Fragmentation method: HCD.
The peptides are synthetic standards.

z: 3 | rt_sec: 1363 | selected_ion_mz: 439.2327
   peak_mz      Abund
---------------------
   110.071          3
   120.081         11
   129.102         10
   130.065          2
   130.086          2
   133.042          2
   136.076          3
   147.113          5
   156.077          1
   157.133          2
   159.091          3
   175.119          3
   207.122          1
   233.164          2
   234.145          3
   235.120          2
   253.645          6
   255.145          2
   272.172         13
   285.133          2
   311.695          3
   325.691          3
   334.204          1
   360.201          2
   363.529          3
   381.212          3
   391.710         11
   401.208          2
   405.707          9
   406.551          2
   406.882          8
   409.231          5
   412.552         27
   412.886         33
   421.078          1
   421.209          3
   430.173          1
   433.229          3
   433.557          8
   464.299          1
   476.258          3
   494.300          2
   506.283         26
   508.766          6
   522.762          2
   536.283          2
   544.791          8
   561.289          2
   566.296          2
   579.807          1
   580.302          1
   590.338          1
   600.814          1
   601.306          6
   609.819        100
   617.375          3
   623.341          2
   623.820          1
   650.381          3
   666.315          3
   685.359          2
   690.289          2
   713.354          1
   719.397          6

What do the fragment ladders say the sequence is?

The neutral mass is 1314.676 Da for the 3+ precursor at m/z 439.2327.

Starting from water plus a proton (19.018), the y series reads from the C-terminus:
y1 175.119: +156.101 = R
y2 272.172: +97.053 = P
y3 409.231: +137.059 = H
y4 506.283: +97.052 = P
y5 666.315: +160.032 = C(+57.02)
Step from the last y ion to MH+: 649.37 = an unassigned stretch

b ladder, read from the N-terminal end, beginning with a proton (1.007):
b 464.299: +463.292 = an unassigned stretch
b 650.381: +186.082 = W

That gives (463.292 Da)WC(cam)PHPR; these steps do not settle the rest.

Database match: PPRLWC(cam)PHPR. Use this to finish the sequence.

PPRL accounts for the 463.292 gap (calc. 463.291).
Whole peptide: calculated 1314.677 Da, measured 1314.676.

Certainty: confident, 99%
Peaks accounted for: 110.071 is imm H, 133.042 is imm C(cam), 159.091 is imm W, 175.119 is y1+, 207.122 is int PH-CO, 235.120 is int PH, 253.645 is y4++, 255.145 is y2-NH3+, 272.172 is y2+, 325.691 is b5++, 405.707 is b6++, 406.882 is y9+++, 409.231 is y3+, 433.229 is p-H2O+++, 433.557 is p-NH3+++, 464.299 is b4+, 506.283 is y4+, 522.762 is b8++, 561.289 is y8++, 601.306 is y9-NH3++, 609.819 is y9++, 650.381 is b5+, 666.315 is y5+, 713.354 is int PRLWC(cam)